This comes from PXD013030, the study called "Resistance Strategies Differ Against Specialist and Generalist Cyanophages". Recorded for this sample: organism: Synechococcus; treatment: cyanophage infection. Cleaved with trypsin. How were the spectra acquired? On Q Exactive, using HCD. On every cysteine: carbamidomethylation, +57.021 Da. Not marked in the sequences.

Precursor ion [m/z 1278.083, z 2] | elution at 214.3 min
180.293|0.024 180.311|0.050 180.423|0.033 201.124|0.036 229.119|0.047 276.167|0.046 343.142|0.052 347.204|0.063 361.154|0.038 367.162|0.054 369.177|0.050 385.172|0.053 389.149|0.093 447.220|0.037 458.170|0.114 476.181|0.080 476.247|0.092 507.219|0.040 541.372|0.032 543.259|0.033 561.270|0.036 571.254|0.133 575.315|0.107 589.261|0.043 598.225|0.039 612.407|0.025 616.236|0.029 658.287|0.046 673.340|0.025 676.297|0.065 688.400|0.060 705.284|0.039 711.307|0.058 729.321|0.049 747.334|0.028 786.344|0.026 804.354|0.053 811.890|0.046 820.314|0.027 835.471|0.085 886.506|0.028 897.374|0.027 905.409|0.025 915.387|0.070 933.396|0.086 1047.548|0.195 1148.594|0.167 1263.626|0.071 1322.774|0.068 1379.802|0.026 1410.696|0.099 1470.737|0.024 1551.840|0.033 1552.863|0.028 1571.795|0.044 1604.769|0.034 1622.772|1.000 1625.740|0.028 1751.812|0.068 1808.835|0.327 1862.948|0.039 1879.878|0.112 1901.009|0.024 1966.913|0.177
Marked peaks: 201.124 a2, 229.119 b2, 276.167 y2, 347.204 y3, 361.154 a3, 389.149 b3, 458.170 b4-H2O, 476.181 b4, 476.247 y4, 561.270 a5, 571.254 b5-H2O, 575.315 y5, 589.261 b5, 658.287 b6-H2O, 676.297 b6, 688.400 y6, 729.321 b7-H2O, 747.334 b7, 786.344 b8-H2O, 804.354 b8, 811.890 y14++, 835.471 y7, 905.409 a9, 915.387 b9-H2O, 933.396 b9, 1047.548 y9, 1148.594 y10, 1263.626 y11, 1410.696 y12, 1604.769 y14-H2O, 1622.772 y14, 1751.812 y15, 1808.835 y16, 1879.878 y17, 1966.913 y18
Best candidate: DICSLSAGEPDFDTPDFIVEATR
Confidence: confident, 99%
Next best: -
Modifications: only the fixed ones; Calculated mass: 2554.1533 Da; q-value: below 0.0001; Observed mass: 2554.151 Da; Residues whose order the peaks leave open: D1-I2, P10-D11, P15-D16, T22-R23